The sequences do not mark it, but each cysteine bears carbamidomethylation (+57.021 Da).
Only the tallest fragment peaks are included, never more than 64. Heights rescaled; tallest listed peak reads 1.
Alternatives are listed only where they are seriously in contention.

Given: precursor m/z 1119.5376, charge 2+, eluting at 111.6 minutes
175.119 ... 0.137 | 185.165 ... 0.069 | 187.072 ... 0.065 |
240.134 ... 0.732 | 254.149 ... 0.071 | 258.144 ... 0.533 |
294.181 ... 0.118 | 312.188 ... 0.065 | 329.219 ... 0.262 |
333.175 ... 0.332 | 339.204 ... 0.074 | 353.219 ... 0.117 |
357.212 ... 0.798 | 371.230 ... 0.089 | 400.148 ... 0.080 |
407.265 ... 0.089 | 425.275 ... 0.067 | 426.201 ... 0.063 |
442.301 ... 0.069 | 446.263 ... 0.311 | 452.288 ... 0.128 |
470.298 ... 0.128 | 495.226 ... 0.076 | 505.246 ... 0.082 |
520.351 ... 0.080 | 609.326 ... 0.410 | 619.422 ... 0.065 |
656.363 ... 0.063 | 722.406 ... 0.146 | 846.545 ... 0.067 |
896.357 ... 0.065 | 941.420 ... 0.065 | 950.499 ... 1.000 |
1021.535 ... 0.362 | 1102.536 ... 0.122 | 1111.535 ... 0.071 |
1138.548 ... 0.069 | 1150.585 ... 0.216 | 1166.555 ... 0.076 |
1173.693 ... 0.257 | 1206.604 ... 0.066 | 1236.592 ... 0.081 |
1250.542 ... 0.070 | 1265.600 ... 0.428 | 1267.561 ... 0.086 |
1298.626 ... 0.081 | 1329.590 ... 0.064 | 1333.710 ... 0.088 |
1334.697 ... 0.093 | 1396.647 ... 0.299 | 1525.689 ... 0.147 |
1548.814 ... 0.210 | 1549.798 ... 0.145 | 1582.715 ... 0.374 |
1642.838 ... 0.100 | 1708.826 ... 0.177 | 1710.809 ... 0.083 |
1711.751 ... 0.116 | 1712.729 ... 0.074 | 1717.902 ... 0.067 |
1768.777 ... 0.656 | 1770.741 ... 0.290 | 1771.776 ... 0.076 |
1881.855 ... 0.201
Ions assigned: {"y3": 333.175, "y4": 446.263, "y5": 609.326, "y6": 722.406, "y8": 950.499, "y9": 1021.535, "y10": 1150.585, "y11": 1265.600, "y12": 1396.647, "y13": 1525.689, "y14": 1582.715, "y15": 1711.751, "y16": 1768.777, "y17": 1881.855, "y17 2+": 941.420, "b3": 258.144, "b4": 357.212, "b5": 470.298, "b7": 656.363, "b3-H2O": 240.134, "b4-H2O": 339.204, "b5-H2O": 452.288, "a4": 329.219, "a5": 442.301, "internal GE": 187.072, "internal PMLY": 505.246}
Match: GTVVIGEGEMDEAPMLYIGEK
Confidence: high, 99%
Lower-ranked matches: none in contention
Formula: C97H156N22O34S2; Monoisotopic mass: 2237.0596 Da; Error: +0.5 ppm; Backbone bonds with an ion: 15 of 20; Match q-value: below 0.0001; Taxon: Bacillus atrophaeus; Order taken from the database: G1-V3, P14-M15, G19-K21

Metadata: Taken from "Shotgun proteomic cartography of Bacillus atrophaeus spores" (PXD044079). The sample was prepared from Bacillus atrophaeus ATCC 9372. Protein digestion was performed with trypsin. Spectra were acquired on Q Exactive HF.